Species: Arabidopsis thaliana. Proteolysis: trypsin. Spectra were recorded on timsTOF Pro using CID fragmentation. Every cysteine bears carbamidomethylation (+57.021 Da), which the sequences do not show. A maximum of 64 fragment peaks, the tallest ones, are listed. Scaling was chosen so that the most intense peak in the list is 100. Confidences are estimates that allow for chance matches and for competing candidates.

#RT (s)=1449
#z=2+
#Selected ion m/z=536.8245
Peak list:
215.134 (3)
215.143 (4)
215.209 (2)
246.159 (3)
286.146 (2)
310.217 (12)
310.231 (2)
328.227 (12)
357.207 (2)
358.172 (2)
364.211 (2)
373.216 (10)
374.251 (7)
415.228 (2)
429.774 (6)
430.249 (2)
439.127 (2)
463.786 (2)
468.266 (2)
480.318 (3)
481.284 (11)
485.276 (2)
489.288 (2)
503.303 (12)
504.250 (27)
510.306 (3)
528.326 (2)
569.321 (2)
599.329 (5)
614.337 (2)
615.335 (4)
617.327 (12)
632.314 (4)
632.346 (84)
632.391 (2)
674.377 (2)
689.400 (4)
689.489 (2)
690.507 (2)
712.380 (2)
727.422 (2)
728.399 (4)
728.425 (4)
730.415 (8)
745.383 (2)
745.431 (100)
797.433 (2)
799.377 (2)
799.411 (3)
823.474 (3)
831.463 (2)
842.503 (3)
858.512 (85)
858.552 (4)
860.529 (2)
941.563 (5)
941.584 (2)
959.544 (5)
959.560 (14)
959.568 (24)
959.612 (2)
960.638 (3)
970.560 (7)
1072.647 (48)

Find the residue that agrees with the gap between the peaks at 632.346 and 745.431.
The distance between the peaks is 113.085, which fits the residue mass of leucine or isoleucine (L/I), 113.084.

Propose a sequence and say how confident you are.
1. LTIIEEARK (99%)

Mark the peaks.
745.431 y6+, 858.512 y7+, 632.346 y5+, 1072.647 p+, 310.217 b3-H2O+, 328.227 b3+, 503.303 y4+, 373.216 y6++, 374.251 y3+, 941.563 y8-H2O+, 959.544 y8+, 215.143 b2+, 728.399 y6-NH3+, 614.337 y5-H2O+, 485.276 y4-H2O+, 727.422 y6-H2O+, 364.211 y6-H2O++

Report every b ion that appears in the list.
b2 and b3.